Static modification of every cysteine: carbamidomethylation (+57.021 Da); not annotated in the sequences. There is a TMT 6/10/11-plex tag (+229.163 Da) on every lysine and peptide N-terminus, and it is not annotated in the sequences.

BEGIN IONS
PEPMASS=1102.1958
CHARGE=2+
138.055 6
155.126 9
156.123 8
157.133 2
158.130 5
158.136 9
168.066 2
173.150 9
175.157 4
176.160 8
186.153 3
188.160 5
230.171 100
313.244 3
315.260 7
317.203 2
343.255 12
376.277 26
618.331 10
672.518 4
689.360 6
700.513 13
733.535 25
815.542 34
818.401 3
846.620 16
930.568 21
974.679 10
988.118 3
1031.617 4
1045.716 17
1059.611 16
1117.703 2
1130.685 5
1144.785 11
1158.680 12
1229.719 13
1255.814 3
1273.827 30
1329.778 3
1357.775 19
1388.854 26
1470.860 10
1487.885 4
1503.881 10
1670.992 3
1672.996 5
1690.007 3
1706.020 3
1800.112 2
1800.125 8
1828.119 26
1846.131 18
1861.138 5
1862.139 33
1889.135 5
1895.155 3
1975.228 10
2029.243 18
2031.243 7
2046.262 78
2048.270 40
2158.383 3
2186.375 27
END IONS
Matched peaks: whole tag = 230.171; a1 = 315.260; b1 = 343.255; y1 = 376.277; a2 = 672.518; b2 = 700.513; y2 = 733.535; b3 = 815.542; y3 = 846.620; b4 = 930.568; y4 = 974.679; a5 = 1031.617; y5 = 1045.716; b5 = 1059.611; a6 = 1130.685; y6 = 1144.785; b6 = 1158.680; b7 = 1229.719; y7-H2O = 1255.814; y7 = 1273.827; a8 = 1329.778; b8 = 1357.775; y8 = 1388.854; b9 = 1470.860; y9 = 1503.881; a10 = 1800.125; b10 = 1828.119; y10 = 1861.138
Assignment: LKDDEVAQLKK (confident, 99%)
Error: +0.5 ppm; Bond coverage: 10 of 10; From protein: L-lactate dehydrogenase B chain (LDHB, P07195); Protein's organism: Homo sapiens; Measured neutral mass: 2202.377 Da

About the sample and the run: This one is from Homo sapiens. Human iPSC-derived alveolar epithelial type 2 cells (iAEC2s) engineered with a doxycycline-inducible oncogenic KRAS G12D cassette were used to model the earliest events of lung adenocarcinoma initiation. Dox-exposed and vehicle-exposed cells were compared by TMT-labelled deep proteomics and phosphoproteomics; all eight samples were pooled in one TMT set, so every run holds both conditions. For digestion, trypsin was used. Instrument for these spectra: Q Exactive HF-X. The peak lists were processed by MaxQuant, which moves fragments of known charge to their 1+ m/z.